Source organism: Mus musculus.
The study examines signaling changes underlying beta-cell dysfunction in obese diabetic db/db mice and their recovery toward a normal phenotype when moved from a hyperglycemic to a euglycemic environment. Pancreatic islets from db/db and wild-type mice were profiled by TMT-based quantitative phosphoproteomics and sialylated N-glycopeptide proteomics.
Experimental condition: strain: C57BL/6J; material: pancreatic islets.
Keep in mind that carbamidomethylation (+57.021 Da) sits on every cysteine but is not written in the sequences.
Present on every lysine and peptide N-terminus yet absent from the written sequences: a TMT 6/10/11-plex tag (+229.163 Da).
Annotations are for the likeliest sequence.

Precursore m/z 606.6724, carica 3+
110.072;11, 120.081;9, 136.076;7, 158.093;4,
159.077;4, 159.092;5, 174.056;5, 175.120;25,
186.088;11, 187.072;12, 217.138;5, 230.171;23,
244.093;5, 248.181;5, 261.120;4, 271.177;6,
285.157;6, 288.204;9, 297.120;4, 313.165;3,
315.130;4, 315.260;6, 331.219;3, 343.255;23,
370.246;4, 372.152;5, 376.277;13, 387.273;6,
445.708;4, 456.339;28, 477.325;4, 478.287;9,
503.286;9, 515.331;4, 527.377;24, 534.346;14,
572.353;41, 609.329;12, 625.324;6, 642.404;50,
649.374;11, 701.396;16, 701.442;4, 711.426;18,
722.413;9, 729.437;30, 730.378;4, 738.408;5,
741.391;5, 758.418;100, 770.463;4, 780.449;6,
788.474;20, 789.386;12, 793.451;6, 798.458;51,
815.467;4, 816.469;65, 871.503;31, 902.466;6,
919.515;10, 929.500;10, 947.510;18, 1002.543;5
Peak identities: 158.093 y1-NH3; 159.077 int AN[+0.9840]-CO; 175.120 y1; 186.088 int GQ; 187.072 int AN[+0.9840]; 230.171 cleaved tag; 244.093 int GEG; 271.177 y2-NH3; 285.157 int GQV; 288.204 y2; 297.120 int EGQ-H2O; 315.130 int EGQ; 315.260 a1; 343.255 b1; 370.246 y3-NH3; 372.152 int GEGQ; 387.273 y3; 456.339 b2; 515.331 y4; 527.377 b3; 572.353 y5; 642.404 b4; 701.396 y6; 701.442 a5; 711.426 b5-H2O; 729.437 b5; 741.391 y7-NH3; 758.418 y7; 788.474 a6; 798.458 b6-H2O; 816.469 b6; 871.503 y8; 919.515 a7; 929.500 b7-H2O; 947.510 b7; 1002.543 y9
Leading candidate: LLAN[+0.9840]SSMLGEGQVLR (prob. 99%)
Chemical formula: C75[13C]4H137N20[15N]O25S
Calculated monoisotopic mass: 1816.9920 Da
Mass error: +1.9 ppm
Intensity explained: 78%
Bond coverage: 14 of 14
Organism: Mus musculus
Precursor neutral mass: 1816.995 Da
Stretches of unproven order: none